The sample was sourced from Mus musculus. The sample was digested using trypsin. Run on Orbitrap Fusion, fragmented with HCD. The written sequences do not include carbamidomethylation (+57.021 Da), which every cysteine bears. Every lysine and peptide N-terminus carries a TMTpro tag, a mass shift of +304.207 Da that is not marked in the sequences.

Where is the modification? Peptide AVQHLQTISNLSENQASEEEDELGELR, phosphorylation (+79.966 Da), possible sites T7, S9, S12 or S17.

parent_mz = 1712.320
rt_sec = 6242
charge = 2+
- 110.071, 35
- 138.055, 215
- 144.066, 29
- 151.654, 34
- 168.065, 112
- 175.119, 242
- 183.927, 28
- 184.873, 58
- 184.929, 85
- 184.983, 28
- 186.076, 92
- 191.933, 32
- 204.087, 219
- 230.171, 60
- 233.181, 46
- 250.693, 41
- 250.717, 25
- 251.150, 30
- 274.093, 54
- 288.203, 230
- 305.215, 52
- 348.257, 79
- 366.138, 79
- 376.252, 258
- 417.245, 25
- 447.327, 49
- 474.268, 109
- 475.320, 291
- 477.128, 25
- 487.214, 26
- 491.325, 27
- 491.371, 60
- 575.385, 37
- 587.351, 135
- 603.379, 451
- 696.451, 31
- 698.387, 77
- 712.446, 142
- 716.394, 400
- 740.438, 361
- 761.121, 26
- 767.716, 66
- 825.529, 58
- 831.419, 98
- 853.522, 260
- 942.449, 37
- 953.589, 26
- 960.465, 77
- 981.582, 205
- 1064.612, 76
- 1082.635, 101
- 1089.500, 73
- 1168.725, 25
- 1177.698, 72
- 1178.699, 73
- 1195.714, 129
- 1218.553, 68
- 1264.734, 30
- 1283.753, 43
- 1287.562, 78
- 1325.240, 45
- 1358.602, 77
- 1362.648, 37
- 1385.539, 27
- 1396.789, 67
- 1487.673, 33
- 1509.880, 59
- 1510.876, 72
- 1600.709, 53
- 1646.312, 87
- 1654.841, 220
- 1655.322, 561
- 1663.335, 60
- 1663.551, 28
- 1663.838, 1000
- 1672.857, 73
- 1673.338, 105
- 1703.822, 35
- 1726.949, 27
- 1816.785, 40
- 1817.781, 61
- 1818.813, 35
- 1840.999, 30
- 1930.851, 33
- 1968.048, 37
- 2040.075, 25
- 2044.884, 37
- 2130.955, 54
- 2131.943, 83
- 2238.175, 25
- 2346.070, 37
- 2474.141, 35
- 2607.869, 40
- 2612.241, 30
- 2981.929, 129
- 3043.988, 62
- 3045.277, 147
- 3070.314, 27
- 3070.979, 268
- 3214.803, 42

y(11) at 1385.539 and b(15) at 1968.048: consistent with S17, not with S12. S17 fits b(10) at 1396.789, b(11) at 1509.880 and b(15) at 1968.048; the alternative, S9, fails to. Ion(s) b(7) at 1082.635, b(8) at 1195.714 and b(10) at 1396.789: match for S17, no match for T7. With the modification at S17, the peptide reads AVQHLQTISNLSENQAS[Phospho]EEEDELGELR.

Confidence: very high
Fragment annotation:
- 603.379: b(3)
- 716.394: y(6)
- 740.438: b(4)
- 475.320: b(2)
- 853.522: b(5)
- 376.252: b(1)
- 175.119: y(1)
- 288.203: y(2)
- 981.582: b(6)
- 712.446: a(4)
- 587.351: y(5)
- 1195.714: b(8)
- 474.268: y(4)
- 1082.635: b(7)
- 831.419: y(7)
- 2131.943: y(19)-H3PO4 isotope
- 348.257: a(1)
- 1287.562: y(11)-H3PO4
- 1358.602: y(12)-H3PO4
- 960.465: y(8)
- 698.387: y(6)-H2O
- 1064.612: b(7)-H2O
- 1089.500: y(9)
- 1178.699: b(8)-H2O isotope
- 1177.698: b(8)-H2O
- 1510.876: b(11) isotope
- 1218.553: y(10)
- 1396.789: b(10)
- 1817.781: y(16)-H3PO4 isotope
- 1663.335: precursor-H3PO4++
- 1509.880: b(11)
- 825.529: a(5)
- 2130.955: y(19)-H3PO4
- 1600.709: y(14)-H3PO4
- 305.215: intact tag
- 447.327: a(2)
- 1816.785: y(16)-H3PO4
- 942.449: y(8)-H2O
- 575.385: a(3)
- 1968.048: b(15)
- 110.071: imm. H
- 251.150: int(HL)
- 1264.734: b(9)-H2O
- 1385.539: y(11)
- 953.589: a(6)
- 417.245: y(3)